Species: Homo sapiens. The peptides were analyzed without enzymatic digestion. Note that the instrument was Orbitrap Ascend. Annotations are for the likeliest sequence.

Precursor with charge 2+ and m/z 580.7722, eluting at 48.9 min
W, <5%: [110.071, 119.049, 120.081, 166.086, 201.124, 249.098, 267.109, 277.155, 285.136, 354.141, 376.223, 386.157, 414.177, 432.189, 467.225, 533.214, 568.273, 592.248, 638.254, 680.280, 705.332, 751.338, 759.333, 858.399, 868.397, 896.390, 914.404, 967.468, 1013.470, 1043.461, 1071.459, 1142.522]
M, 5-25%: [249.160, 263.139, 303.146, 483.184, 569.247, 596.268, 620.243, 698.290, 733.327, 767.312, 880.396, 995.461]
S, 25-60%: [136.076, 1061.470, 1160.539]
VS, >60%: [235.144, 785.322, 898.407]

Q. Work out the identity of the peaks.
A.
- y7, 898.407
- y6, 785.322
- a2, 235.144
- y8, 1061.470
- immonium Y, 136.076
- precursor, 1160.539
- b2, 263.139
- y2, 303.146
- y4, 569.247
- YI-CO internal, 249.160
- y7-H2O, 880.396
- SEHE internal, 483.184
- y5, 698.290
- b8, 995.461
- y6-H2O, 767.312
- a8, 967.468
- y3, 432.189
- EH internal, 267.109
- y8-H2O, 1043.461
- immonium H, 110.071
- y5-H2O, 680.280
- immonium F, 120.081
- EH-H2O internal, 249.098
- b7, 858.399
- ISEH internal, 467.225
- SEH internal, 354.141
- b3, 376.223
- YI internal, 277.155
- y3-H2O, 414.177
- y1, 166.086
- IS internal, 201.124
- EHEH internal, 533.214
- y2-H2O, 285.136

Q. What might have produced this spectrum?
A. VYISEHEHF, probability 99%